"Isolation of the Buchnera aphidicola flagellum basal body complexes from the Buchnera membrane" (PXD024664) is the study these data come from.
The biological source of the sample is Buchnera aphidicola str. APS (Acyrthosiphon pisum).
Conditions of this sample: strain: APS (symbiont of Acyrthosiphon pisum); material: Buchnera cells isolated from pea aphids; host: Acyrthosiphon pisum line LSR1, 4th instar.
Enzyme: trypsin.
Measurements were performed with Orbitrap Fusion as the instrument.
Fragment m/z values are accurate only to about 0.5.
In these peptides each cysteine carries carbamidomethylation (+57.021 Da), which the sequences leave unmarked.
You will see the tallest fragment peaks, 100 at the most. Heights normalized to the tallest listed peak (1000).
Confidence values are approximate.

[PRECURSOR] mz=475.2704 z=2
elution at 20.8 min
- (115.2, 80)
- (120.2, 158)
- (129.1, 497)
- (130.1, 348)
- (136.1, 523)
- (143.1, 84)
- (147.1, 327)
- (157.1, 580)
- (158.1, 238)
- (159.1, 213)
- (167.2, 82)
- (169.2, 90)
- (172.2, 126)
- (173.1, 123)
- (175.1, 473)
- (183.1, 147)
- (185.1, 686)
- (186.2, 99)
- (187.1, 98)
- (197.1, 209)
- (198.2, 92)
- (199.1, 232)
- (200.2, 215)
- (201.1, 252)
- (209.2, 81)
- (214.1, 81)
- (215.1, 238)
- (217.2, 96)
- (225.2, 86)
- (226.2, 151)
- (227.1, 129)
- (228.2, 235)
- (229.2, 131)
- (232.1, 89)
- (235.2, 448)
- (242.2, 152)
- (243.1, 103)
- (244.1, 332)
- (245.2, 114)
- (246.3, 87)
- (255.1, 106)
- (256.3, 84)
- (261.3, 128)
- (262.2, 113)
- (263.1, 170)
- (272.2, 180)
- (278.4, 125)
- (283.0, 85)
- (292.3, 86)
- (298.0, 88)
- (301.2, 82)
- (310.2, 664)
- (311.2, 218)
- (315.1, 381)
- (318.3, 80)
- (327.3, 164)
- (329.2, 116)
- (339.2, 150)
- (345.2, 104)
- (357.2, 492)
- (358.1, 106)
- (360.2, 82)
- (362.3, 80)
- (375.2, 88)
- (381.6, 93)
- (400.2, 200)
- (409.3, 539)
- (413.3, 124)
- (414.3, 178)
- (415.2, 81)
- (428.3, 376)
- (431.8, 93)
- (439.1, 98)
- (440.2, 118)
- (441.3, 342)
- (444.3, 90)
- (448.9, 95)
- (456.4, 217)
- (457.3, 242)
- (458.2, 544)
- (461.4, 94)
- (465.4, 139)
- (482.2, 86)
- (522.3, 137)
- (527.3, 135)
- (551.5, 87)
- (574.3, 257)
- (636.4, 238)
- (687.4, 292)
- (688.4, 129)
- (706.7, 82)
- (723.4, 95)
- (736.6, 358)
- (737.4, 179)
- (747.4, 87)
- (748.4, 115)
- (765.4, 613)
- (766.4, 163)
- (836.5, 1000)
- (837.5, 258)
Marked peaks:
y1 +K	147.1
y2 +Y	310.2
y3 +V	409.3
y4 +I	522.3
y5 +N	636.4
y6 +E	765.4
y7 +A	836.5
b2 +IA	185.1
b4 +EN	428.3
y1-H2O	129.1
y6-H2O	747.4
y6-NH3	748.4
b2-H2O	167.2
a2	157.1
immonium Y	136.1
y6+i	766.4
y7+i	837.5
Best hit: IAENIVYK
Reliability: 0.99
Elemental formula: C44H72N10O13; Calculated monoisotopic mass: 948.5280 Da; Precursor error: -1.9 ppm; Share of listed intensity explained: 34%; Bonds covered: 7 of 7; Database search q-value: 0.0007; Source protein: Chaperone SurA (surA, P57240); Position in protein: 201-208; Neutral mass: 948.526 Da